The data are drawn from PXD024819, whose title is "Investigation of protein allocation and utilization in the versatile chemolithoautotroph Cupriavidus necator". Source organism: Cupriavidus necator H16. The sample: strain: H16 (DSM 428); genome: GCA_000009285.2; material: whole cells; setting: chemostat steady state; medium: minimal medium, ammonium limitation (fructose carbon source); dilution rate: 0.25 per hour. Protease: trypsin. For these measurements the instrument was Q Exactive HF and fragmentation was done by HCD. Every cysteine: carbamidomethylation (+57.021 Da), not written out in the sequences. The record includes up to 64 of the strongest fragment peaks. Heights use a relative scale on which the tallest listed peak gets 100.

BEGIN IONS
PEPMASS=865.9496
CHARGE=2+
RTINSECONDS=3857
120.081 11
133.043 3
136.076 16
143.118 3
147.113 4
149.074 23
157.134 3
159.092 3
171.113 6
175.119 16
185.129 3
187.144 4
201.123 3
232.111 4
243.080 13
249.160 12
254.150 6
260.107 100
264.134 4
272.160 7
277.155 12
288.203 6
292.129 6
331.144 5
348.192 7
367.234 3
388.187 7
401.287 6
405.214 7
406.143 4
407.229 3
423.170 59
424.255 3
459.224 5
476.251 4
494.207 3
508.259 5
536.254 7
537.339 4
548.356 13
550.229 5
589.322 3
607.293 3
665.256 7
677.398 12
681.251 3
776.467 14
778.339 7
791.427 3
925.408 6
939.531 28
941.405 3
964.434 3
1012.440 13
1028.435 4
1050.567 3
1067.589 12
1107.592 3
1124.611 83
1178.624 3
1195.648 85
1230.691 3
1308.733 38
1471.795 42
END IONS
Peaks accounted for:
175.12,y1
288.20,y2
401.29,y3
548.36,y4
677.40,y5
776.47,y6
939.53,y7
1067.59,y8
1124.61,y9
1195.65,y10
1308.73,y11
1471.80,y12
260.11,b2
423.17,b3
536.25,b4
607.29,b5
1050.57,y8-NH3
1107.59,y9-NH3
1178.62,y10-NH3
589.32,y10-H2O^2+
791.43,y13-H2O^2+
243.08,b2-NH3
406.14,b3-NH3
232.11,a2
508.26,a4
157.13,internal LA-CO
185.13,internal LA
249.16,internal YL-CO
264.13,internal QY-CO
277.16,internal YL
292.13,internal QY
348.19,internal YLA
405.21,internal QYL
476.25,internal QYLA
120.08,F immonium
136.08,Y immonium
Proposed peptide: MQYLAGQYVEFLLR, high
Mods: none
Elemental formula: C81H123N19O21S
Precursor error: -0.9 ppm
Intensity explained: 81%
Backbone bonds with an ion: 12 of 13
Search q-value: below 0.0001
Protein match: 2-Polyprenylphenol hydroxylase (H16_A3024, Q0K7C2)
Location: 130-143
Taxon: Cupriavidus necator
Measured neutral mass: 1729.885 Da
Order not fixed by the main ion series: M1-Q2